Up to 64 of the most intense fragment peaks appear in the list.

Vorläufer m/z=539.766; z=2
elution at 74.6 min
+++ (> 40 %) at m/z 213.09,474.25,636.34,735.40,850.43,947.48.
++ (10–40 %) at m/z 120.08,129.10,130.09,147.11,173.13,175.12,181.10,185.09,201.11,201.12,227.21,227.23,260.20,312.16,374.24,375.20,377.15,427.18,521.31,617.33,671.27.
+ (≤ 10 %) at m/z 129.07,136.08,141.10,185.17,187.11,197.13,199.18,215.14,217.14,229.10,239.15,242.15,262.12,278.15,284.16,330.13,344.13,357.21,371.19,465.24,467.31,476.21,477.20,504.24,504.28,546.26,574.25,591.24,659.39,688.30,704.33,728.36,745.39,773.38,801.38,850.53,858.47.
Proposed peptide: MPDVDFNLK
Probability correct: 50%
Also possible: MPDVDFNIK 50%
Observed mass: 1077.517 Da
Identified fragments (best match):
- 120.08: imm(F)
- 129.10: y1-H2O
- 130.09: y1-NH3
- 147.11: y1
- 185.09: internal-PD-CO
- 201.11: a2
- 213.09: internal-PD
- 229.10: b2
- 260.20: y2
- 262.12: internal-FN
- 312.16: internal-PDV
- 330.13: internal-DVD
- 344.13: b3
- 357.21: y3-NH3
- 374.24: y3
- 375.20: internal-FNL
- 377.15: internal-DFN
- 427.18: internal-PDVD
- 465.24: y8-H2O++
- 474.25: y8++
- 476.21: internal-VDFN
- 477.20: internal-DVDF
- 504.28: y4-NH3
- 521.31: y4
- 574.25: internal-PDVDF
- 636.34: y5
- 688.30: internal-PDVDFN
- 735.40: y6
- 850.43: y7
- 947.48: y8

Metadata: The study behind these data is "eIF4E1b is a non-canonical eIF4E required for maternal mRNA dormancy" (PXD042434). Source species: Danio rerio. Cleaved with trypsin. Precursors were fragmented using HCD.